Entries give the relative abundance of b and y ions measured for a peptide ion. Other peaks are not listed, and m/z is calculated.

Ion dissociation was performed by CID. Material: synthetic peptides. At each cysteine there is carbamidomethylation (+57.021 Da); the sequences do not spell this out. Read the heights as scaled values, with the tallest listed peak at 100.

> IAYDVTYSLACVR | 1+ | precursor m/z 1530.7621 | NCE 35
> 505.2551 , 1 = y_4
> 618.3392 , 2 = y_5
> 705.3712 , 2 = y_6
> 868.4346 , 3 = y_7
> 969.4822 , 3 = y_8
> 1068.5507 , 100 = y_9
> 1183.5776 , 5 = y_10
> 1346.6409 , 2 = y_11
> 1417.6780 , 2 = y_12

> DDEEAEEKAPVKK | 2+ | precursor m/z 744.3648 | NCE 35
> 231.0612 , 7 = b_2
> 275.2078 , 10 = y_2
> 360.1038 , 11 = b_3
> 374.2762 , 6 = y_3
> 400.2554 , 1 = y_7^2
> 471.3289 , 63 = y_4
> 489.1464 , 14 = b_4
> 500.2953 , 11 = y_9^2
> 542.3661 , 55 = y_5
> 560.1835 , 11 = b_5
> 564.8166 , 26 = y_10^2
> 607.2646 , 1 = b_11^2
> 629.3379 , 58 = y_11^2
> 670.4610 , 40 = y_6
> 671.3121 , 38 = b_12^2
> 686.8514 , 100 = y_12^2
> 689.2261 , 18 = b_6
> 799.5036 , 41 = y_7
> 818.2687 , 22 = b_7
> 928.5462 , 36 = y_8
> 946.3636 , 10 = b_8
> 999.5833 , 46 = y_9
> 1017.4007 , 66 = b_9
> 1114.4535 , 3 = b_10
> 1128.6259 , 7 = y_10
> 1213.5219 , 52 = b_11
> 1341.6168 , 24 = b_12

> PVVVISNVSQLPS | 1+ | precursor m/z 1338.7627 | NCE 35
> 508.3493 , 1 = b_5
> 709.4243 , 1 = b_7
> 808.4927 , 7 = b_8
> 895.5247 , 3 = b_9
> 1023.5833 , 16 = b_10
> 1136.6674 , 100 = b_11
> 1233.7201 , 2 = b_12

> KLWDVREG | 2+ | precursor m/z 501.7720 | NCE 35
> 242.1863 , 10 = b_2
> 361.1830 , 4 = y_3
> 381.1825 , 1 = y_6^2
> 399.7347 , 5 = b_6^2
> 428.2656 , 6 = b_3
> 437.7245 , 2 = y_7^2
> 460.2514 , 100 = y_4
> 464.2560 , 6 = b_7^2
> 543.2925 , 53 = b_4
> 575.2784 , 23 = y_5
> 642.3610 , 2 = b_5
> 761.3577 , 100 = y_6
> 798.4621 , 1 = b_6
> 874.4418 , 67 = y_7

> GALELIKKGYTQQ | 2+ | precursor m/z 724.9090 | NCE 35
> 242.1499 , 7 = b_3
> 275.1350 , 5 = y_2
> 363.2314 , 1 = b_7^2
> 371.1925 , 22 = b_4
> 376.1827 , 12 = y_3
> 427.2789 , 2 = b_8^2
> 455.7896 , 14 = b_9^2
> 483.2744 , 4 = y_8^2
> 484.2766 , 47 = b_5
> 537.3213 , 2 = b_10^2
> 539.2460 , 20 = y_4
> 587.8452 , 10 = b_11^2
> 596.2675 , 27 = y_5
> 597.3607 , 42 = b_6
> 604.3377 , 27 = y_10^2
> 651.8745 , 55 = b_12^2
> 660.8797 , 67 = y_11^2
> 696.3983 , 10 = y_12^2
> 852.4574 , 100 = y_7
> 853.5505 , 62 = b_8
> 910.5720 , 11 = b_9
> 965.5414 , 74 = y_8
> 1073.6354 , 33 = b_10
> 1078.6255 , 30 = y_9
> 1174.6830 , 26 = b_11
> 1207.6681 , 12 = y_10
> 1302.7416 , 21 = b_12

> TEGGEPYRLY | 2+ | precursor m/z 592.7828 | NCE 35
> 182.0812 , 2 = y_1
> 231.0975 , 15 = b_2
> 288.1190 , 4 = b_3
> 295.1652 , 5 = y_2
> 345.1405 , 2 = b_4
> 356.1949 , 2 = y_5^2
> 420.7162 , 2 = y_6^2
> 445.7038 , 5 = b_8^2
> 451.2664 , 6 = y_3
> 474.1831 , 28 = b_5
> 477.7376 , 2 = y_8^2
> 502.2458 , 20 = b_9^2
> 542.2589 , 1 = y_9^2
> 614.3297 , 2 = y_4
> 711.3824 , 100 = y_5
> 734.2991 , 3 = b_7
> 840.4250 , 5 = y_6
> 890.4003 , 9 = b_8
> 897.4465 , 5 = y_7
> 954.4680 , 50 = y_8
> 1003.4843 , 7 = b_9

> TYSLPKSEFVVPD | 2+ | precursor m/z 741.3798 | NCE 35
> 231.0975 , 24 = y_2
> 330.1660 , 4 = y_3
> 576.3028 , 5 = y_5
> 626.3346 , 17 = b_11^2
> 674.8610 , 7 = b_12^2
> 690.3821 , 2 = b_6
> 705.3454 , 3 = y_6
> 906.4567 , 1 = b_8
> 1017.5251 , 5 = y_9
> 1053.5251 , 2 = b_9
> 1152.5935 , 12 = b_10
> 1217.6412 , 2 = y_11
> 1251.6620 , 100 = b_11

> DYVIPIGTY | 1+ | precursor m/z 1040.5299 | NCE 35
> 378.1660 , 3 = b_3
> 491.2500 , 3 = b_4
> 550.2871 , 100 = y_5
> 588.3028 , 2 = b_5
> 663.3712 , 11 = y_6
> 701.3868 , 6 = b_6
> 758.4083 , 5 = b_7
> 762.4396 , 1 = y_7
> 859.4560 , 19 = b_8

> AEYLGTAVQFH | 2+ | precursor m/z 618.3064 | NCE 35
> 201.0870 , 6 = b_2
> 303.1452 , 7 = y_2
> 364.1503 , 43 = b_3
> 431.2037 , 24 = y_3
> 436.7349 , 2 = y_8^2
> 477.2344 , 33 = b_4
> 518.2665 , 64 = y_9^2
> 530.2722 , 36 = y_4
> 534.2559 , 10 = b_5
> 601.3093 , 17 = y_5
> 635.3035 , 10 = b_6
> 702.3569 , 25 = y_6
> 706.3406 , 19 = b_7
> 759.3784 , 100 = y_7
> 805.4091 , 19 = b_8
> 872.4625 , 25 = y_8
> 933.4677 , 7 = b_9
> 1035.5258 , 15 = y_9
> 1080.5360 , 4 = b_10

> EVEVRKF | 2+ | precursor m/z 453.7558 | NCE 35
> 166.0863 , 22 = y_1
> 229.1183 , 17 = b_2
> 275.1790 , 24 = y_4^2
> 294.1812 , 8 = y_2
> 339.7003 , 52 = y_5^2
> 358.1609 , 8 = b_3
> 371.2163 , 69 = b_6^2
> 389.2345 , 47 = y_6^2
> 450.2823 , 1 = y_3
> 549.3508 , 51 = y_4
> 613.3304 , 6 = b_5
> 678.3933 , 100 = y_5
> 741.4254 , 21 = b_6
> 777.4617 , 2 = y_6

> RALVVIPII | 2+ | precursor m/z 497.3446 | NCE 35
> 228.1455 , 3 = b_2
> 245.1860 , 12 = y_2
> 270.1868 , 2 = b_5^2
> 341.2296 , 2 = b_3
> 342.2387 , 78 = y_3
> 375.2552 , 42 = b_7^2
> 431.7973 , 100 = b_8^2
> 440.2980 , 62 = b_4
> 455.3228 , 14 = y_4
> 539.3664 , 2 = b_5
> 554.3912 , 6 = y_5
> 652.4504 , 88 = b_6
> 653.4596 , 21 = y_6
> 749.5032 , 21 = b_7
> 766.5437 , 4 = y_7
> 837.5808 , 1 = y_8
> 862.5873 , 26 = b_8

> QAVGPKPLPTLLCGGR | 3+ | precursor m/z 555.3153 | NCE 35
> 281.6419 , 17 = y_5^2
> 289.1619 , 33 = y_3
> 299.1714 , 17 = b_3
> 437.2342 , 75 = y_8^2
> 449.1925 , 100 = y_4
> 493.7762 , 17 = y_9^2
> 495.2926 , 17 = b_10^2
> 542.3026 , 42 = y_10^2
> 562.2766 , 58 = y_5
> 608.3766 , 50 = b_12^2
> 654.8765 , 25 = y_12^2
> 675.3607 , 25 = y_6
> 683.3872 , 33 = y_13^2
> 688.3920 , 25 = b_13^2
> 732.9214 , 92 = y_14^2
> 768.4399 , 25 = y_15^2
> 776.4083 , 17 = y_7
> 791.4774 , 17 = b_8
> 873.4611 , 17 = y_8

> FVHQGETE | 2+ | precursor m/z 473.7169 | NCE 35
> 148.0604 , 30 = y_1
> 247.1441 , 9 = b_2
> 249.1081 , 71 = y_2
> 349.6665 , 1 = b_6^2
> 378.1507 , 3 = y_3
> 384.2030 , 25 = b_3
> 400.1827 , 35 = y_7^2
> 435.1722 , 5 = y_4
> 512.2616 , 12 = b_4
> 563.2308 , 17 = y_5
> 569.2831 , 6 = b_5
> 698.3256 , 100 = b_6
> 700.2897 , 31 = y_6
> 799.3734 , 84 = b_7

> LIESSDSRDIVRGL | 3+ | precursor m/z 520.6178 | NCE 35
> 227.1754 , 12 = b_2
> 356.2180 , 2 = b_3
> 444.2929 , 3 = y_4
> 458.2722 , 14 = y_8^2
> 502.2382 , 2 = b_9^2
> 558.7802 , 1 = b_10^2
> 559.3016 , 5 = y_10^2
> 602.8177 , 20 = y_11^2
> 645.3090 , 3 = b_6
> 667.3389 , 100 = y_12^2
> 723.8810 , 8 = y_13^2